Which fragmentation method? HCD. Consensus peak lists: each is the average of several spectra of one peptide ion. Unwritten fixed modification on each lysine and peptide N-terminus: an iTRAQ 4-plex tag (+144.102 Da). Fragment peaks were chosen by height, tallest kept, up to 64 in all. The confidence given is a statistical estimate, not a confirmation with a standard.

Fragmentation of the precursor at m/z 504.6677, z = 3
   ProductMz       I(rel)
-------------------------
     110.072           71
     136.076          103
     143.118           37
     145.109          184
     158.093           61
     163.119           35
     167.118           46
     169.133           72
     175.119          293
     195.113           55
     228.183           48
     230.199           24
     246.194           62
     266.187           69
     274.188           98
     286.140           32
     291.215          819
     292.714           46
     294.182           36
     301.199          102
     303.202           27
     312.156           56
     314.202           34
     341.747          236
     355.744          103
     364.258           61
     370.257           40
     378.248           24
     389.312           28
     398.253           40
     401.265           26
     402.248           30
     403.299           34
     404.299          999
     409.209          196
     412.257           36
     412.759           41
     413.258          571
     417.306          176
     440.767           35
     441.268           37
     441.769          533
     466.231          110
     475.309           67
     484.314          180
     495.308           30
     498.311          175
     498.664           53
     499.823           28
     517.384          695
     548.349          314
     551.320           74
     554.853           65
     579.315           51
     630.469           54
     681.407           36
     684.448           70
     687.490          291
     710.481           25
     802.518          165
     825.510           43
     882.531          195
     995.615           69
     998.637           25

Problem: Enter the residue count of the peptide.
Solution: Peptide length = 10 residues.

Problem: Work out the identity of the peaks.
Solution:
- tag ion, 145.109
- int PP-CO, 167.118
- int PP, 195.113
- y(1)-NH3, 274.188
- int DGI, 286.140
- y(1), 291.215
- int PPV, 294.182
- y(7)³⁺, 301.199
- int PVD, 312.156
- b(4)²⁺, 355.744
- a(1), 389.312
- y(2), 404.299
- int PPVD, 409.209
- b(5)²⁺, 413.258
- b(1), 417.306
- b(6)²⁺, 441.769
- int PPVDG, 466.231
- b(7)²⁺, 498.311
- prec-H2O³⁺, 498.664
- y(8)²⁺, 499.823
- y(3), 517.384
- y(9)²⁺, 548.349
- b(8)²⁺, 554.853
- int PPVDGI, 579.315
- y(4), 630.469
- y(5), 687.490
- b(4), 710.481
- y(6), 802.518
- b(5), 825.510
- b(6), 882.531
- b(7), 995.615
- y(8), 998.637

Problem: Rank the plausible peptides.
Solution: KPPVDGIILK - 99%